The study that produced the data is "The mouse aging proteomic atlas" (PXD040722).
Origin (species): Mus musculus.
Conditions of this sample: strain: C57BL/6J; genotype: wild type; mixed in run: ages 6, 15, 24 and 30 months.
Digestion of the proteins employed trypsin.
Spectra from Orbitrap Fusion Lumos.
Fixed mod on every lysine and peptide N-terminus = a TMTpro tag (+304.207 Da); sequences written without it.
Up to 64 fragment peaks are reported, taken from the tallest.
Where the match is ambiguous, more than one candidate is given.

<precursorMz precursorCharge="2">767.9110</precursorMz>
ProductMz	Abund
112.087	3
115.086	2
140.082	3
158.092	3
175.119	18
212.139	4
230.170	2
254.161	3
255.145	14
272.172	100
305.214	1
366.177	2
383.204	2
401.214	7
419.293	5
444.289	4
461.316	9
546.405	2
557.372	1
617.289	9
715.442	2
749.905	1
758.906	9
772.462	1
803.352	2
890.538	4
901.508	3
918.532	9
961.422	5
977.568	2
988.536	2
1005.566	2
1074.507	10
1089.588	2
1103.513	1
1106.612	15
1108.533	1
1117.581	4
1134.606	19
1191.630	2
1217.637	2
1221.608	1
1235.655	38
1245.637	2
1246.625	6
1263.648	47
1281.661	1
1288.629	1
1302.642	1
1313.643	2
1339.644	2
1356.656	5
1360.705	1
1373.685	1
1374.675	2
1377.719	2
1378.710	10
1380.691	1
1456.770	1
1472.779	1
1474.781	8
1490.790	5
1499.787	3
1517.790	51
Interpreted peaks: 175.119 [y1]; 272.172 [y2]; 401.214 [y3]; 617.289 [y5]; 803.352 [y7]; 961.422 [y9]; 1074.507 [y10]; 461.316 [b1]; 918.532 [b6]; 1005.566 [b7]; 1134.606 [b8]; 1263.648 [b9]; 1360.705 [b10]; 158.092 [y1-NH3]; 254.161 [y2-H2O]; 255.145 [y2-NH3]; 383.204 [y3-H2O]; 557.372 [b2-NH3]; 715.442 [b4-NH3]; 772.462 [b5-NH3]; 901.508 [b6-NH3]; 988.536 [b7-NH3]; 1117.581 [b8-NH3]; 1245.637 [b9-H2O]; 1246.625 [b9-NH3]; 546.405 [a2]; 890.538 [a6]; 977.568 [a7]; 1106.612 [a8]; 1235.655 [a9]; 758.906 [prec-H2O++]; 112.087 [imm R-NH3]; 305.214 [cleaved tag]
Peptide: RLGTGESEEPR (confidence 99%)
PTMs: only the fixed ones
Chemical formula: C57[13C]7H108N18[15N]2O23
Calculated monoisotopic mass: 1533.8072 Da
Mass error: +0.2 ppm
Matched intensity: 73%
Cleavages seen: 8 of 10
Protein match: 182 kDa tankyrase-1-binding protein (Tnks1bp1, P58871)
Position in protein: 1201-1211
Neutral mass: 1533.807 Da
Order not fixed by the main ion series: G3-T4, G5-E6